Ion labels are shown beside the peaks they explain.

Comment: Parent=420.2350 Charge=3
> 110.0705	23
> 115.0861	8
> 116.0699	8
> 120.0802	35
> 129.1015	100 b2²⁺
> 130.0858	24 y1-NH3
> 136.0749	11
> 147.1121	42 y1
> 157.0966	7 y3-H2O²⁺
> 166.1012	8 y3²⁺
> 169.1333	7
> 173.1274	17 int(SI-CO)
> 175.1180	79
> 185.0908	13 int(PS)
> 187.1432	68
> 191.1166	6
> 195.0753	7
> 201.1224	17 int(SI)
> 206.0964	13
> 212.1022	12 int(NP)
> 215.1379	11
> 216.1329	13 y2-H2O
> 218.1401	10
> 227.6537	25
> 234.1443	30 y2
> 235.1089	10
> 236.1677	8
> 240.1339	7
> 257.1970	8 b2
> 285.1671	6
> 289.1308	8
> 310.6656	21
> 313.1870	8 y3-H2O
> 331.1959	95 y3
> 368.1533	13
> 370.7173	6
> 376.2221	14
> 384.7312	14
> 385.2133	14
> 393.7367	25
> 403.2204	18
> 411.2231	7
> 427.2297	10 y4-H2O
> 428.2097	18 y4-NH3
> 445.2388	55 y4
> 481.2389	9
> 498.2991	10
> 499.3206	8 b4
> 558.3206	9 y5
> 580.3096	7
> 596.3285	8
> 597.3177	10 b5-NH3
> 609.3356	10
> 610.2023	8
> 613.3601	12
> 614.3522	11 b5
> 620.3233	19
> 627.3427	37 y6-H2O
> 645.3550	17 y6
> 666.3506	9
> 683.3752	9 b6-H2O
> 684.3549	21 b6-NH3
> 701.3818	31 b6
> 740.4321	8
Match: KKEIDSINPSK
Est. probability: 0.99
Molecular formula: C54H95N15O19
Theoretical neutral mass: 1257.6929 Da
Share of listed intensity explained: 52%
Cleavages seen: 8 of 10
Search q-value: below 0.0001

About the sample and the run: The peptides result from digestion with trypsin. Fragmentation by HCD; spectra measured on Orbitrap Exploris 480.